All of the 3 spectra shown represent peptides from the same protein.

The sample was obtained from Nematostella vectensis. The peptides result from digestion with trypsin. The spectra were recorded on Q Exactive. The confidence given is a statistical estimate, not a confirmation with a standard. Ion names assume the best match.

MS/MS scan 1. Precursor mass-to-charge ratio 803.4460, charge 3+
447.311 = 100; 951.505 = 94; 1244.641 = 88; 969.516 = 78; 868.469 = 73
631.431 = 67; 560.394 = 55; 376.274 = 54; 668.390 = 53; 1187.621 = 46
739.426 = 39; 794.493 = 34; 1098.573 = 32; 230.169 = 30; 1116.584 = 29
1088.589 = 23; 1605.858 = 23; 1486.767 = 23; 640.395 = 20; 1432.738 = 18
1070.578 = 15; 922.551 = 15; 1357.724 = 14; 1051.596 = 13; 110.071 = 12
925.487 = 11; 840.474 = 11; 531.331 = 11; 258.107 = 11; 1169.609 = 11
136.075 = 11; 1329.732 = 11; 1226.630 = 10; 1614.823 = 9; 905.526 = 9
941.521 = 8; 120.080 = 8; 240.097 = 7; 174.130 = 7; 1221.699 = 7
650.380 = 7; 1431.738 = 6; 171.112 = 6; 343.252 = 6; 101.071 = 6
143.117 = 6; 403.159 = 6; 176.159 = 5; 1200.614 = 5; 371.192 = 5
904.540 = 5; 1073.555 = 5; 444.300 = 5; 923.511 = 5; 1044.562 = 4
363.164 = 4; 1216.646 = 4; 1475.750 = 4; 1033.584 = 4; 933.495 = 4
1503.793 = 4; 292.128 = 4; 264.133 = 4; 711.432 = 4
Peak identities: imm Q = 101.071, imm H = 110.071, imm F = 120.080, imm Y = 136.075, internal-GL-CO = 143.117, internal-GL = 171.112, cleaved tag = 230.169, internal-EQ-H2O = 240.097, internal-EQ = 258.107, internal-QY-CO = 264.133, internal-QY = 292.128, b1 = 343.252, internal-QYA = 363.164, internal-LEQ = 371.192, y1 = 376.274, b2 = 444.300, y2 = 447.311, b3 = 531.331, y3 = 560.394, y4 = 631.431, a4 = 640.395, b4-H2O = 650.380, b4 = 668.390, a5 = 711.432, b5 = 739.426, y5 = 794.493, a6 = 840.474, b6 = 868.469, y6-NH3 = 905.526, y6 = 922.551, a7 = 941.521, b7-H2O = 951.505, b7 = 969.516, y7-H2O = 1033.584, y7 = 1051.596, a8 = 1088.589, b8-H2O = 1098.573, b8 = 1116.584, b9-H2O = 1169.609, b9 = 1187.621, a10 = 1216.646, y9 = 1221.699, b10-H2O = 1226.630, b10 = 1244.641, a11 = 1329.732, b11 = 1357.724, b12 = 1486.767, b13 = 1614.823
Proposed peptide: [TMT6plex]-LTSHAETFAGLEQYAIAK[TMT6plex] (confidence 99%)

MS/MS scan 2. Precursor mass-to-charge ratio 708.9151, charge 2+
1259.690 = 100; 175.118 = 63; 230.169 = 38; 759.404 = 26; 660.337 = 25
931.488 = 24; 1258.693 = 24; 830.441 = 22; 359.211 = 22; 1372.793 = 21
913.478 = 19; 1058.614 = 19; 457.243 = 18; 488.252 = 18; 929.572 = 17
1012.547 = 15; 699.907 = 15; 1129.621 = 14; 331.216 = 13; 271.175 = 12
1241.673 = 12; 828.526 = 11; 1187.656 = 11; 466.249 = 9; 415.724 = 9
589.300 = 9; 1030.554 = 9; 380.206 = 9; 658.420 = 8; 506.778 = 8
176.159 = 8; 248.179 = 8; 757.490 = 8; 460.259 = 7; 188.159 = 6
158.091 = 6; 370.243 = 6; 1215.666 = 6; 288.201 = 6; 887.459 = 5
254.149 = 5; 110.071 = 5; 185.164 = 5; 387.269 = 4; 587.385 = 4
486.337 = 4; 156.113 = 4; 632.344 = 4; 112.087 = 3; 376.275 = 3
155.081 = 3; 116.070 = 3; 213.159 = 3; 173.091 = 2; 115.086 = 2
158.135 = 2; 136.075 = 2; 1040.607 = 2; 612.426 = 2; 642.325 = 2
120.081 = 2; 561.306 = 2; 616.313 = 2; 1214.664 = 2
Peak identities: imm R-NH3 = 112.087, internal-TA-H2O = 155.081, y1-NH3 = 158.091, internal-TA = 173.091, y1 = 175.118, internal-VI-CO = 185.164, internal-VI = 213.159, cleaved tag = 230.169, y2-NH3 = 271.175, y2 = 288.201, a1 = 331.216, b1 = 359.211, y3-NH3 = 370.243, y3 = 387.269, a2 = 460.259, y4 = 486.337, b2 = 488.252, a3 = 561.306, y5 = 587.385, b3 = 589.300, a4 = 632.344, b4-H2O = 642.325, y6 = 658.420, b4 = 660.337, precursor-H2O^2 = 699.907, y7 = 757.490, b5 = 759.404, y8 = 828.526, b6 = 830.441, b7-H2O = 913.478, y9 = 929.572, b7 = 931.488, b8-H2O = 1012.547, b8 = 1030.554, y10-H2O = 1040.607, y10 = 1058.614, b9 = 1129.621
Proposed peptide: [TMT6plex]-EETAVATVVIR (confidence 99%)

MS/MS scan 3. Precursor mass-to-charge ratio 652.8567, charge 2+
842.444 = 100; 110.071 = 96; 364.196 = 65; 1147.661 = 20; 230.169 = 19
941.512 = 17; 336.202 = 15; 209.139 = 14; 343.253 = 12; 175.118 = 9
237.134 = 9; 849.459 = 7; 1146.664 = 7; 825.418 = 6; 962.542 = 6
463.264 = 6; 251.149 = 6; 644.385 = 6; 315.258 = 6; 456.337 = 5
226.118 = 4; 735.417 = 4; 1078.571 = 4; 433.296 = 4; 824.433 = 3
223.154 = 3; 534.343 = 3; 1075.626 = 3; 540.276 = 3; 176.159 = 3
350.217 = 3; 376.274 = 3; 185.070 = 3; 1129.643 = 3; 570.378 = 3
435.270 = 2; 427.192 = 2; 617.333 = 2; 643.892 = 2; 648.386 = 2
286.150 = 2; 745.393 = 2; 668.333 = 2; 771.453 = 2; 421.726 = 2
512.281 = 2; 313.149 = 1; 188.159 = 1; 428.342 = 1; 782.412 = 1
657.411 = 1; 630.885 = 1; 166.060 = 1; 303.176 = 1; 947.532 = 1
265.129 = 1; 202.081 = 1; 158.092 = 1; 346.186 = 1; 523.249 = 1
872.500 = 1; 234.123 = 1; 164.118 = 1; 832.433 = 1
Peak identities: imm H = 110.071, y1-NH3 = 158.092, y1 = 175.118, internal-SN = 202.081, internal-HV-CO = 209.139, internal-LH-CO = 223.154, internal-PQ = 226.118, internal-HV = 237.134, internal-LH = 251.149, y2-NH3 = 286.150, y2 = 303.176, internal-PQS = 313.149, a3 = 336.202, b3-H2O = 346.186, internal-LHV = 350.217, b3 = 364.196, y7^2 = 421.726, internal-PQSN = 427.192, a4 = 435.270, b4 = 463.264, internal-PQSNL = 540.276, y5 = 617.333, internal-PQSNLQ = 668.333, y6 = 745.393, y7-H2O = 824.433, y7-NH3 = 825.418, y7 = 842.444, y8 = 941.512, y9 = 1078.571
Proposed peptide: [Acetyl]-ALHVPQSNLQR (confidence 99%)

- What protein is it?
  T-complex protein 1 subunit theta (NEMVEDRAFT_v1g244189, A7SBU6).

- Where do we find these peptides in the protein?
  ALHVPQSNLQR (2-12), EETAVATVVIR (367-377), LTSHAETFAGLEQYAIAK (422-439).

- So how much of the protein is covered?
  The peptides cover 40 of the 543 residues, i.e. 7%.